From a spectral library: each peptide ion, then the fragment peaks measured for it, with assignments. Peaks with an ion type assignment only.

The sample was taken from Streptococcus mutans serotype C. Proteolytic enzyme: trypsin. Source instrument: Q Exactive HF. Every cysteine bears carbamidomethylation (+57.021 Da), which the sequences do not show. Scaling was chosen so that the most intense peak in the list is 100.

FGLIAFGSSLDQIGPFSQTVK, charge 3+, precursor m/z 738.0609
155.081 6 GP internal
173.129 6 SL-CO internal
201.123 21 SL internal
205.097 12 b2
229.119 6 LD internal
244.092 10 DQ internal
246.183 6 y2
276.132 9 AFG internal
284.197 5 GLI internal
316.151 3 SLD internal
318.181 32 b3
347.227 8 y3
389.219 15 IAFG internal
403.269 9 a4
403.723 10 y7 2+
431.266 6 b4
457.279 6 y4-H2O
475.292 5 y4
502.302 7 b5
561.267 5 PFSQT internal
562.321 24 y5
649.368 7 b6
709.384 18 y6
806.444 48 y7
845.455 8 y8-H2O
846.441 5 y8-NH3
863.460 100 y8
976.543 22 y9
1087.568 7 y10-NH3
1219.636 9 y11
P(correct): 0.99

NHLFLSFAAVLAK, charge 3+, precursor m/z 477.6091
110.072 5 imm H
120.081 100 imm F
129.102 10 y1-H2O
147.112 9 y1
213.160 8 VL internal
218.151 10 y2
242.150 10 AAV internal
252.108 25 b2
331.233 10 y3
365.191 38 b3
501.337 26 y5
512.261 30 b4
572.375 26 y6
625.341 7 b5
694.365 16 b6-H2O
841.425 6 b7-H2O
P(correct): 0.99

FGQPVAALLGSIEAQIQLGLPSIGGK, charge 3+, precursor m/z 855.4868
197.128 8 PV internal
200.103 3 AQ internal
204.134 3 y2
214.154 2 QI-CO internal
242.151 12 QI internal
256.165 2 AAL internal
261.155 24 y3
268.165 11 PVA internal
280.166 2 LPS-H2O internal
298.174 2 LPS internal
299.172 2 QLG internal
311.135 2 EAQ-H2O internal
329.144 3 EAQ internal
333.154 15 b3
339.202 8 PVAA internal
355.194 2 GLPS internal
369.248 3 AALL internal
374.239 12 y4
452.285 12 PVAAL internal
461.269 2 y5
529.274 8 b5
540.312 7 y6-H2O
558.323 100 y6
600.311 7 b6
671.351 10 b7
728.428 55 y8
784.440 16 b8
841.513 25 y9
897.510 12 b9
951.547 8 y10-H2O
952.550 19 y10-NH3
969.568 17 y10
1023.556 4 b11-H2O
1041.578 3 b11
1082.660 14 y11
1136.630 3 b12-H2O
1210.696 3 y12
P(correct): 0.99

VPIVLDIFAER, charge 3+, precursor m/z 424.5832
88.040 3 imm D
112.087 2 imm R-NH3
120.081 100 imm F
158.093 3 y1-NH3
169.133 3 a2
173.092 3 AE-CO internal
175.119 36 y1
183.149 12 PI-CO internal
191.118 5 FA-CO internal
197.128 10 b2
201.087 3 AE internal
211.144 17 PI internal
219.113 3 FA internal
287.135 4 y2-NH3
304.161 13 y2
310.212 35 b3
358.168 3 y3-NH3
375.197 69 y3
381.285 5 a4
409.280 18 b4
522.266 55 y4
538.321 21 PIVLD internal
635.356 3 y5
637.391 28 b6
P(correct): 0.99